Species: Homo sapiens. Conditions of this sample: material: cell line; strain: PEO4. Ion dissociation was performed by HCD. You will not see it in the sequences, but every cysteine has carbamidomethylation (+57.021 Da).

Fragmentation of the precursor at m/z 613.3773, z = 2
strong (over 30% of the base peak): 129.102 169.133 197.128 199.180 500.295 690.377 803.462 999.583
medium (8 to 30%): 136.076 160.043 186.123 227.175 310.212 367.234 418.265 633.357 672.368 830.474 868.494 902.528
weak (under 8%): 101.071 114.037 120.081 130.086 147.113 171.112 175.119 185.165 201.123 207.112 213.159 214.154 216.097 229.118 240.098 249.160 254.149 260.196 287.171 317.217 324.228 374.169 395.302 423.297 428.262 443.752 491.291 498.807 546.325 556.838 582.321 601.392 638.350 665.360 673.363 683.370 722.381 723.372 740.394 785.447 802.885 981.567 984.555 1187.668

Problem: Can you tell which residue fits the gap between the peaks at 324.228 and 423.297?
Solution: The gap comes to 99.069. The residue that fits is valine (V), residue mass 99.068.

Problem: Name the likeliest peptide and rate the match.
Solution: ILPVLGSQTGKI, 99%

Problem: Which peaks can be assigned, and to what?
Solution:
- y_2, 260.196
- y_3, 317.217
- y_4, 418.265
- y_5, 546.325
- y_6, 633.357
- y_7, 690.377
- y_8, 803.462
- y_9, 902.528
- y_10, 999.583
- y_10++, 500.295
- y_11++, 556.838
- b_2, 227.175
- b_3, 324.228
- b_4, 423.297
- y_7-H2O, 672.368
- y_8-H2O, 785.447
- y_10-H2O, 981.567
- y_10-H2O++, 491.291
- a_2, 199.180
- a_4, 395.302
- PV-CO internal, 169.133
- LG internal, 171.112
- VL-CO internal, 185.165
- GK internal, 186.123
- PV internal, 197.128
- VL internal, 213.159
- SQ internal, 216.097
- TGK internal, 287.171
- LPV internal, 310.212
- PVLG internal, 367.234
- GSQT internal, 374.169
- PVLGSQ internal, 582.321
- imm. Q, 101.071